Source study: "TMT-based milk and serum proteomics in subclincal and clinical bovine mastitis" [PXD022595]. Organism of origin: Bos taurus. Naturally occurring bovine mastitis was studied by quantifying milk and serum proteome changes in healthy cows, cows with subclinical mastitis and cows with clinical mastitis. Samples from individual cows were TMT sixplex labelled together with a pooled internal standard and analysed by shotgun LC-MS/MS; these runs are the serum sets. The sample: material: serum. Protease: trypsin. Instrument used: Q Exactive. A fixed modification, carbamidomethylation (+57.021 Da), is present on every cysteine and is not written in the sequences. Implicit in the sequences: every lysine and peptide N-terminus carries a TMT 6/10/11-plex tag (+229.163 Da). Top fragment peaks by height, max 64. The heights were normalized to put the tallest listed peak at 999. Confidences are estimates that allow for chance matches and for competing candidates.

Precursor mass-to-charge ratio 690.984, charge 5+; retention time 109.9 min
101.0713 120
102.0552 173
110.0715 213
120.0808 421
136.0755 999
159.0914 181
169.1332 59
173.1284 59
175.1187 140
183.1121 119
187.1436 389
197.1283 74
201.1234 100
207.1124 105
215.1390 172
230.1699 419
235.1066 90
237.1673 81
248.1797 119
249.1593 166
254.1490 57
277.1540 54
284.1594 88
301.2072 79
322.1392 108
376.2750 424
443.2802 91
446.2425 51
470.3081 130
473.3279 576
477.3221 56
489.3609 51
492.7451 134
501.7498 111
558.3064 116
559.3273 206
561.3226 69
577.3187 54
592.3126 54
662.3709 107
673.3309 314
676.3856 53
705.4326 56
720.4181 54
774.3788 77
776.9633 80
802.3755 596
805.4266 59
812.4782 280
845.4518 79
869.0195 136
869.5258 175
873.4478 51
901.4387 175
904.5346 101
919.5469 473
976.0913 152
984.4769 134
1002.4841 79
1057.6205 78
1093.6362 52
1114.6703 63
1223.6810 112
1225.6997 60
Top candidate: GGVDDEVTLSAYITIALLEM(ox)PLPVTHPVVR (90%)
Modified residues: oxidation on M20; Theoretical neutral mass: 3449.8683 Da; Matched intensity: 39%; Cleavages seen: 10 of 29; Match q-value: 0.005; Protein match: Alpha-2-macroglobulin (A2M, Q7SIH1); Location: 1130-1159; Protein's organism: Bos taurus; Residues the ladder does not order: G1-V3, L9-M20, P21-L22, P23-H26, P27-V29
Peaks accounted for:
102.0552  imm. E
110.0715  imm. H
136.0755  imm. Y
175.1187  y1
230.1699  tag ion
322.1392  int. SAY
443.2802  b3
470.3081  y4
558.3064  b4
673.3309  b5
774.3788  a6
802.3755  b6
873.4478  a7
901.4387  b7
904.5346  y8
984.4769  b8-H2O
1002.4841  b8
1114.6703  y10